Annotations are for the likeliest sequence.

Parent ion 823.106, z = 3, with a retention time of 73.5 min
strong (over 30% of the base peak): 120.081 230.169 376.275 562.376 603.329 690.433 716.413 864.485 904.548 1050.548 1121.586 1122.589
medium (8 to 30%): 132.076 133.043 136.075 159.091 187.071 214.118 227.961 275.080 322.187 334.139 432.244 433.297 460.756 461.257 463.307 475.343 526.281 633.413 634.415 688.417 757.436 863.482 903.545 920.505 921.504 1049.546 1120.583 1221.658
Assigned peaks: y1 +K(tmt) = 376.275 | y2 +V = 475.343 | y3 +S = 562.376 | y4 +A = 633.413 | y5 +G = 690.433 | y8 +GGV = 903.545 | b5 = 603.329 | b6 +L = 716.413 | b7 +F = 863.482 | b8 +G = 920.505 | b9 +E = 1049.546 | b10 +A = 1120.583 | a6 = 688.417 | int(GE) = 187.071 | int(VN) = 214.118 | int(NC(cam)) = 275.080 | int(FGE) = 334.139 | F immonium = 120.081 | C(cam) immonium = 133.043 | intact tag = 230.169
Best candidate: (tmt)-GTSAGLFGEAVNC(cam)AGGVGASVK(tmt)
ID confidence: secure
Mods: a TMT 6/10/11-plex tag on the N-terminus, carbamidomethylation on C13 and a TMT 6/10/11-plex tag on K22
Calculated monoisotopic mass: 2466.2943 Da
Bonds covered: 12 of 21
Protein: AT02348p (UQCR-C2, Q9VV75)
Residues: 292-313
Organism: Drosophila melanogaster
Order taken from the database: G1-G5, V11-A14, G15-V17

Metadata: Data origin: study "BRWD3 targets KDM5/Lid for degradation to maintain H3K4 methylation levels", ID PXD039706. Sample: Drosophila melanogaster. Sample details: material: embryos; time: 18-24 h after egg laying; extract: anti-HA immunoprecipitation; mixed conditions: BRWD3-HA IP and Oregon-R control IP, 3 replicates each. Digestion: trypsin. Spectra were acquired by HCD fragmentation; the instrument was Orbitrap Fusion.